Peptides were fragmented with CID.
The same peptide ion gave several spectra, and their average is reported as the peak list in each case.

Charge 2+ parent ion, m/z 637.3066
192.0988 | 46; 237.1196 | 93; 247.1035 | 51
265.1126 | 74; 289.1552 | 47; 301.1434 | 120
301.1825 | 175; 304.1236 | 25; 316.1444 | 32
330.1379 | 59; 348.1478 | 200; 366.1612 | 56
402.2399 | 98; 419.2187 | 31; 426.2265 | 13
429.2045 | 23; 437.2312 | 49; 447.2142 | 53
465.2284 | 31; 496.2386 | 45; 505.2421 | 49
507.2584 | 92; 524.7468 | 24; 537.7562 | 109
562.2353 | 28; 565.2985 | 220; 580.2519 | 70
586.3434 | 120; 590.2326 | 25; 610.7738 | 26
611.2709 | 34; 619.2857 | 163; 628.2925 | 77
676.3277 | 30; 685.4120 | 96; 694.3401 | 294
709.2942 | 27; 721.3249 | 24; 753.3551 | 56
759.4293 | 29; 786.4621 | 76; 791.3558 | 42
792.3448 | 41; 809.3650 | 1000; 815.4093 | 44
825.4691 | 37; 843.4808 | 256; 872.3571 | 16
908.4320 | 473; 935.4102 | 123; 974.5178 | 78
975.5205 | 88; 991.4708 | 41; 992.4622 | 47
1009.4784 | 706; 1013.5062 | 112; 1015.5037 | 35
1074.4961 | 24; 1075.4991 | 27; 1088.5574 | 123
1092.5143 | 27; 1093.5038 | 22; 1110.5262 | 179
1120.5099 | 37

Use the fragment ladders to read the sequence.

The precursor ion (m/z 637.3066, charge 2+) has a neutral mass of 1272.599 Da.

y ions in order from the C-terminus, measured from water plus a proton (19.018):
y2 289.1552: +270.1374 = possibly N + R (order not shown)
y3 402.2399: +113.0847 = L/I
y4 565.2985: +163.0586 = Y
y5 694.3401: +129.0416 = E
y6 809.3650: +115.0249 = D
y7 908.4320: +99.0670 = V
y8 1009.4784: +101.0464 = T
y9 1110.5262: +101.0478 = T
Interval from the last y ion to the full peptide (MH+): 163.08 = Y

The b series is read from the N-terminus and starts from a proton (1.007):
b2 265.1126: +264.1053 = possibly T + Y (order not shown)
b3 366.1612: +101.0486 = T
b4 465.2284: +99.0672 = V
b5 580.2519: +115.0235 = D
b6 709.2942: +129.0423 = E
b7 872.3571: +163.0629 = Y
From: last b ion; to: whole peptide (MH+ - H2O); difference: 383.24 = a stretch of undetermined residues

The steps fix YTTVDEYL(270.1374 Da), where a mass stands for residues that they leave open. Leu and Ile weigh the same, so both are written L.

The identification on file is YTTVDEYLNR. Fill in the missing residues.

NR weighs 270.144, for the gap of 270.1374.
Its calculated mass is 1272.599 Da, and the precursor gives 1272.599.

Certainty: 0.99
Fragment assignments:
289.1552  y2 +NR
402.2399  y3 +L
565.2985  y4 +Y
694.3401  y5 +E
809.3650  y6 +D
908.4320  y7 +V
1009.4784  y8 +T
505.2421  y8 2+
1110.5262  y9 +T
265.1126  b2 +YT
366.1612  b3 +T
465.2284  b4 +V
580.2519  b5 +D
709.2942  b6 +E
872.3571  b7 +Y
676.3277  y5-H2O
791.3558  y6-H2O
792.3448  y6-NH3
991.4708  y8-H2O
992.4622  y8-NH3
496.2386  y8-H2O 2+
1092.5143  y9-H2O
1093.5038  y9-NH3
247.1035  b2-H2O
348.1478  b3-H2O
447.2142  b4-H2O
562.2353  b5-H2O
237.1196  a2
437.2312  a4
628.2925  precursor-H2O 2+
316.1444  TVD internal